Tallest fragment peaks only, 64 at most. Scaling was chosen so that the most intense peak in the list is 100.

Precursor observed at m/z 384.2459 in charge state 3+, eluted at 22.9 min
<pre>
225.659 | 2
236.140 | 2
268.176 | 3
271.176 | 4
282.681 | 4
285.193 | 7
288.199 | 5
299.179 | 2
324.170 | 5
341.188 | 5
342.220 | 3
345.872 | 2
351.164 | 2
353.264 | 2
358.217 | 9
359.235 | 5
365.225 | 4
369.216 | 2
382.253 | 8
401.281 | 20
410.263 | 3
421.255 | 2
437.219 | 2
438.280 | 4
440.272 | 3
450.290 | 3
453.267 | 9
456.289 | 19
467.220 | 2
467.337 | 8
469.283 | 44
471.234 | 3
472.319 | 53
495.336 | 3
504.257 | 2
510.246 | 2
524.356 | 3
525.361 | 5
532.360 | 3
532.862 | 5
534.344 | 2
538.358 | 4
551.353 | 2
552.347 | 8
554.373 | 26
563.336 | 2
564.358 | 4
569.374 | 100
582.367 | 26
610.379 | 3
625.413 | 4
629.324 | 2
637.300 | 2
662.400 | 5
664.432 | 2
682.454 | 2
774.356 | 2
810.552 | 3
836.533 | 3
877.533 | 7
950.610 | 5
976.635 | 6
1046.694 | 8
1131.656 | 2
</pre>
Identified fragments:
* 271.176 = y2-NH3
* 282.681 = b5-H2O++
* 285.193 = y5++
* 288.199 = y2
* 324.170 = b3-NH3
* 341.188 = b3
* 382.253 = int PRK
* 401.281 = y3
* 438.280 = int PALR
* 469.283 = b4
* 472.319 = y4
* 495.336 = int PRKL
* 532.360 = y9++
* 552.347 = y5-NH3
* 554.373 = a5
* 564.358 = b5-H2O
* 569.374 = y5
* 582.367 = b5
* 662.400 = b6-NH3
* 682.454 = y6
* 810.552 = y7
* 1046.694 = y9-NH3
Candidates: {"SPRKLPALRL": "near certain"}
Mods: none
Theoretical neutral mass: 1149.7346 Da
Precursor mass error: -16.3 ppm
Share of listed intensity explained: 69%
Bonds covered: 7 of 9
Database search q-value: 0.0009
Protein match: Mediator of RNA polymerase II transcription subunit 25 (MED25, Q71SY5)
Protein positions: 184-193
Observed mass: 1149.716 Da

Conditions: The specimen is from Homo sapiens. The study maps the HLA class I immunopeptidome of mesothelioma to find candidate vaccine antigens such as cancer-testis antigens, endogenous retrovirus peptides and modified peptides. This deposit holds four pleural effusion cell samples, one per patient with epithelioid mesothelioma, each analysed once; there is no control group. Peptides analyzed as is, no protease digest. MS/MS acquired on Bruker Daltonics timsTOF series.